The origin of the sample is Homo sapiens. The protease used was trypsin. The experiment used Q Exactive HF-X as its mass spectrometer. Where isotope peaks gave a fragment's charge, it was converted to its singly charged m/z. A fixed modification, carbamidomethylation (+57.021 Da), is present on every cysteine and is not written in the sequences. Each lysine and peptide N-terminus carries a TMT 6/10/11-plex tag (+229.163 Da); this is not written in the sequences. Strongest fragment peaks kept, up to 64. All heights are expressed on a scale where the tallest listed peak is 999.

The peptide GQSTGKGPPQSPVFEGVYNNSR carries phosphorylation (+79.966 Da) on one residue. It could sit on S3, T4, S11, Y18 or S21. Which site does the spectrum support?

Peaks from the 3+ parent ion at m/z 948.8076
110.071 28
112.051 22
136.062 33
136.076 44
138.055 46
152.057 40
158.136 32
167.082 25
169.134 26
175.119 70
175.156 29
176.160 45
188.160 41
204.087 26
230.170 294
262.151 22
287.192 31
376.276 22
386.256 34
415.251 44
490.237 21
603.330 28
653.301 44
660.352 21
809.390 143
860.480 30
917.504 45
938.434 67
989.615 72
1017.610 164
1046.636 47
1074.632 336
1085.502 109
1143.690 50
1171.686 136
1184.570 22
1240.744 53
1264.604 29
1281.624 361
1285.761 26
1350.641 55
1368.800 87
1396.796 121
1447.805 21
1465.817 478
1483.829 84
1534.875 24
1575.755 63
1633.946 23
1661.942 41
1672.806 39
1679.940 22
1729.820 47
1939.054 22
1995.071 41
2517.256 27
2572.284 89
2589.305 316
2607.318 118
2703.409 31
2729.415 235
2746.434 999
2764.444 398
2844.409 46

The evidence from b6 at 1017.610, b7 at 1074.632 and b8 at 1171.686 fits S11 and not T4. The modification must be on S11, not on Y18, to fit y7 at 809.390, y9 at 1085.502 and y11 at 1281.624. It is S11, and not S3, that fits b6 at 1017.610, b7 at 1074.632 and b8 at 1171.686. Site: S11. Peptide: GQSTGKGPPQS[+79.9663]PVFEGVYNNSR.

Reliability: 0.99
What each peak is:
175.119,y1
262.151,y2
490.237,y4
653.301,y5
809.390,y7
938.434,y8
1085.502,y9
1184.570,y10
1281.624,y11
287.192,b1
415.251,b2
603.330,b4
660.352,b5
1017.610,b6
1074.632,b7
1171.686,b8
1396.796,b10
1264.604,y11-NH3
1350.641,y12-H3PO4
1575.755,y14-H3PO4
1672.806,y15-H3PO4
1729.820,y16-H3PO4
1465.817,b11-H3PO4
1661.942,b13-H3PO4
1995.071,b16-H3PO4
989.615,a6
1046.636,a7
1143.690,a8
1368.800,a10
2844.409,precursor
136.076,Y immonium
230.170,whole tag